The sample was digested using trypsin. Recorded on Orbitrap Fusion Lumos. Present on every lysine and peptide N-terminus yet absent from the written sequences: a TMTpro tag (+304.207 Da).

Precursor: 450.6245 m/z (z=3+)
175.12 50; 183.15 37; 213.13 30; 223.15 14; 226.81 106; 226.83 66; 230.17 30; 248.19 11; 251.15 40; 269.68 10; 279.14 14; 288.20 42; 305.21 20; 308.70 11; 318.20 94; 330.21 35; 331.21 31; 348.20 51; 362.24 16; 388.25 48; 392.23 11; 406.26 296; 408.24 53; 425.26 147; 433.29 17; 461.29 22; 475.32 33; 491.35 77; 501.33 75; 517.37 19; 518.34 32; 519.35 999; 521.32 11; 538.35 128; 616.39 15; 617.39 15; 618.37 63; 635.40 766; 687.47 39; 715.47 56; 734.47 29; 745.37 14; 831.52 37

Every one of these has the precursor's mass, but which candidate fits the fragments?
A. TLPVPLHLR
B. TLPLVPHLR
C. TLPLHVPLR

Candidate A, TLPVPLHLR. b and y ion matches: 13 for A, 9 for B and 7 for C.

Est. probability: 99%
Annotation: 175.12 y1, 213.13 y3++, 223.15 int. LH-CO, 251.15 int. LH, 269.68 y4++, 288.20 y2, 305.21 intact tag, 318.20 y5++, 348.20 int. PLH, 406.26 b1, 408.24 y3-NH3, 425.26 y3, 461.29 int. PLHL, 491.35 a2, 501.33 b2-H2O, 519.35 b2, 521.32 y4-NH3, 538.35 y4, 618.37 y5-NH3, 635.40 y5, 687.47 a4, 715.47 b4, 734.47 y6, 831.52 y7